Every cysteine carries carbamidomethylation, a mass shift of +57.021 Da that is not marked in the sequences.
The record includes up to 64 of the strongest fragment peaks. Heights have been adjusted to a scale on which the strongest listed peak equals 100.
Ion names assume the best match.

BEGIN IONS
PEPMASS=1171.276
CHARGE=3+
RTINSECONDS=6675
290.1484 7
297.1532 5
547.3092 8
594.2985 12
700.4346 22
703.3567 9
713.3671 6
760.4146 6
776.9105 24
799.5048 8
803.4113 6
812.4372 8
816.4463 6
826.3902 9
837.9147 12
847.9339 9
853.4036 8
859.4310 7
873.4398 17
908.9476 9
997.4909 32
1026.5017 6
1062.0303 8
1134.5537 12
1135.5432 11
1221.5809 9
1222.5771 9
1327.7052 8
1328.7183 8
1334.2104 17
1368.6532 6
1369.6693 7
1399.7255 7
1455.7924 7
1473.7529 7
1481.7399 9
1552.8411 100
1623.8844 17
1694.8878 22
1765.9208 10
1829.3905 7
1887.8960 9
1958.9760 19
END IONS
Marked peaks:
  297.1532 internal AAPG
  594.2985 b9-H2O
  700.4346 y6
  713.3671 b10
  776.9105 y15^2
  799.5048 y7
  812.4372 y16^2
  826.3902 b11-H2O
  837.9147 b21^2
  873.4398 b22^2
  908.9476 b23^2
  1327.7052 y12
  1328.7183 y12 13C
  1334.2104 y29^2
  1399.7255 y30^2
  1455.7924 y14
  1552.8411 y15
  1623.8844 y16
  1694.8878 y17
  1765.9208 y18
  1958.9760 b25
Matches:
* GLGGGGGGVTMPAHAVAAAAAAAAAPGAAAQEEVPKAEKK via the M+1 peak 0.90
Theoretical neutral mass: 3509.8049 Da | Cleavages seen: 11 of 39 | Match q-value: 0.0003 | Source protein: Putative 60S ribosomal protein (C3747_344g27, A0A2V2V4E5) | Residues: 71-110 | Precursor neutral mass: 3510.806 Da (M+1 peak) | Residues the ladder does not order: G1-T10, P12-A21, G27-A28, A29-E33, P35-K40

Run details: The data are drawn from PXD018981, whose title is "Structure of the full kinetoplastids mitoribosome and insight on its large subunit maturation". The study covers Leishmania tarentolae and Trypanosoma cruzi cruzi. Enzyme used for proteolysis: trypsin. What were the spectra measured on? Q Exactive.